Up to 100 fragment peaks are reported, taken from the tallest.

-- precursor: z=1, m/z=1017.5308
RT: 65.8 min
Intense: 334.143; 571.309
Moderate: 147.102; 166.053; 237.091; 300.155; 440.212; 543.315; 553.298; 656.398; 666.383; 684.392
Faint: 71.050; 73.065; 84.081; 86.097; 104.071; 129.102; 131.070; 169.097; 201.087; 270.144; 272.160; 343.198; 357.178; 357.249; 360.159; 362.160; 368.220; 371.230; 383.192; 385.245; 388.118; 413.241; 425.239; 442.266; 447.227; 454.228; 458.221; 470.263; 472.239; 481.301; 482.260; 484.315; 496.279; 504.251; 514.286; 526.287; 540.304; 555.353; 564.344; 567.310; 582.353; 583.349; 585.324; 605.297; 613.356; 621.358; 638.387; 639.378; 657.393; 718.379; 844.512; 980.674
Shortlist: {"AEVLTGIPAM[Oxidation]": "99%"}
Mods: oxidation on M10; Chemical formula: C44H76N10O15S; Cleavages seen: 8 of 9; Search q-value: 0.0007; Protein: Interleukin-1 receptor-associated kinase-like 2 (IRAK2, O43187); Residues: 406-415; Precursor neutral mass: 1016.524 Da; Residues the ladder does not order: A1-E2
Peak identities:
| m/z | ion |
|---|---|
| 86.097 | L/I immonium |
| 166.053 | y1 |
| 169.097 | internal-PA |
| 201.087 | b2 |
| 237.091 | y2 |
| 270.144 | y3-CH4SO |
| 272.160 | a3 |
| 300.155 | b3 |
| 334.143 | y3 |
| 371.230 | internal-VLTG |
| 385.245 | a4 |
| 413.241 | b4 |
| 447.227 | y4 |
| 496.279 | b5-H2O |
| 504.251 | y5 |
| 514.286 | b5 |
| 543.315 | a6 |
| 553.298 | b6-H2O |
| 571.309 | b6 |
| 605.297 | y6 |
| 656.398 | a7 |
| 666.383 | b7-H2O |
| 684.392 | b7 |
| 718.379 | y7 |

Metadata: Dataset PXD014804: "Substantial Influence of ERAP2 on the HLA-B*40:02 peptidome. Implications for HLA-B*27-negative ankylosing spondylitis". The sample originates from Homo sapiens. Digestion: none; peptides measured without protease treatment. Which instrument and fragmentation? Q Exactive and HCD.